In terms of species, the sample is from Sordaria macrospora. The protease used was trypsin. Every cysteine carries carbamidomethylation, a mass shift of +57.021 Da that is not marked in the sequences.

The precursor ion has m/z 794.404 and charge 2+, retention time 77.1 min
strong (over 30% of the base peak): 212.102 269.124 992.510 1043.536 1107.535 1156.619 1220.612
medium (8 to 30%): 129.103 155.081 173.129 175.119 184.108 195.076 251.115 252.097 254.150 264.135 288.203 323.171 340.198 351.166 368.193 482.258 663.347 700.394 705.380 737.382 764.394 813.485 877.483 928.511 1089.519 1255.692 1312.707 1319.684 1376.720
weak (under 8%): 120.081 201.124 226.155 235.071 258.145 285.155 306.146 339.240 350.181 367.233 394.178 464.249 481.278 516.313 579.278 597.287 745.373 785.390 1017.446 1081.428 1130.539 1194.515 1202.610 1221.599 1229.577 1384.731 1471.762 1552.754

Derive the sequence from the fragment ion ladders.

Precursor neutral mass is 1586.793 Da (m/z 794.404, charge state 2+).

y ions in order from the C-terminus, measured from water plus a proton (19.018):
y1 175.119: +156.101 = R
y2 288.203: +113.084 = L/I
y4 516.313: +228.110 = a gap, perhaps D + L/I, or E + V, or M + P
y5 663.347: +147.034 = M(+15.99)
y6 764.394: +101.047 = T
y7 877.483: +113.089 = L/I
y8 992.510: +115.027 = D
y9 1107.535: +115.025 = D
y10 1220.612: +113.077 = L/I
y11 1319.684: +99.072 = V
y12 1376.720: +57.036 = G
Last y ion to MH+: 211.08 = a gap, perhaps N + P

From the N-terminus, the b series, with one proton (1.007) as its origin:
b2 212.102: +211.095 = a gap, perhaps N + P
b3 269.124: +57.022 = G
b4 368.193: +99.069 = V
b5 481.278: +113.085 = L/I

The steps fix [211.095]GVLDDLTM[+15.9949][228.110]LR, where a mass stands for residues that they leave open. Leu and Ile weigh the same, so both are written L.

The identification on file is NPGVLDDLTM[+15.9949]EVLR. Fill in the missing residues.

- NP: calculated 211.096, observed 211.095
- EV: calculated 228.111, observed 228.110
Whole peptide: calculated 1586.797 Da, measured 1586.793.

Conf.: 99%
Fragment assignments: 1156.619 (y(10)-CH4SO), 1220.612 (y(10)), 212.102 (b(2)), 1107.535 (y(9)), 1043.536 (y(9)-CH4SO), 269.124 (b(3)), 992.510 (y(8)), 764.394 (y(6)), 928.511 (y(8)-CH4SO), 254.150 (internal PGV), 368.193 (b(4)), 351.166 (b(4)-NH3), 737.382 (y(13)++), 877.483 (y(7)), 252.097 (b(3)-NH3), 340.198 (a(4)), 1319.684 (y(11)), 155.081 (internal PG), 1255.692 (y(11)-CH4SO), 1376.720 (y(12)), 1312.707 (y(12)-CH4SO), 813.485 (y(7)-CH4SO), 700.394 (y(6)-CH4SO), 175.119 (y(1)), 195.076 (b(2)-NH3), 184.108 (a(2)), 251.115 (b(3)-H2O), 705.380 (y(13)-CH4SO++), 663.347 (y(5)), 288.203 (y(2)), 482.258 (internal PGVLD), 1089.519 (y(9)-H2O), 1202.610 (y(10)-H2O), 464.249 (b(5)-NH3), 516.313 (y(4)), 481.278 (b(5)), 785.390 (prec-H2O++), 597.287 (internal PGVLDD), 367.233 (internal PGVL), 579.278 (b(6)-NH3), 350.181 (b(4)-H2O)